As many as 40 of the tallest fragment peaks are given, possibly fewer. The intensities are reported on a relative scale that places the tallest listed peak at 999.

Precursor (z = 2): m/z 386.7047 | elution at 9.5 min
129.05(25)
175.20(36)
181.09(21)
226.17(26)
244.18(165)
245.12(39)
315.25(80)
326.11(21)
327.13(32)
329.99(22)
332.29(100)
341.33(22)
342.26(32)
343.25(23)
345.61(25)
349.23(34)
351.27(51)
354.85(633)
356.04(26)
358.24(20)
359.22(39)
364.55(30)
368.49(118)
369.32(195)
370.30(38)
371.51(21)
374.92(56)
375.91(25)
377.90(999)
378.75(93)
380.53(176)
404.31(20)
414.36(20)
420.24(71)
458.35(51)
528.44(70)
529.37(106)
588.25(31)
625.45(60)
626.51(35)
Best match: M[+15.9949]PNVAPK [very high, 99%]
Calculated monoisotopic mass: 771.3949 Da | Precursor error: -0.1 ppm | Explained intensity: 44% | Backbone bonds with an ion: 5 of 6 | Order taken from the database: P6-K7
Matched peaks: 244.18 is y2, 315.25 is y3, 342.26 is b3-NH3, 359.22 is b3, 377.90 is p-H2O(2+), 414.36 is y4, 458.35 is b4, 528.44 is y5, 529.37 is b5, 625.45 is y6

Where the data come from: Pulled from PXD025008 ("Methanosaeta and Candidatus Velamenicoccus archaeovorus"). Recorded for this sample: run type: fraction series; organism: Methanosaeta and Candidatus Velamenicoccus archaeovorus (enrichment culture); material: cells; medium: methanogenic medium with limonene as carbon source; fraction: gel slice 10. The proteins were cleaved with trypsin. For these measurements the instrument was LTQ Orbitrap Velos and fragmentation was done by CID. Expect fragment mass errors of up to 0.5 m/z.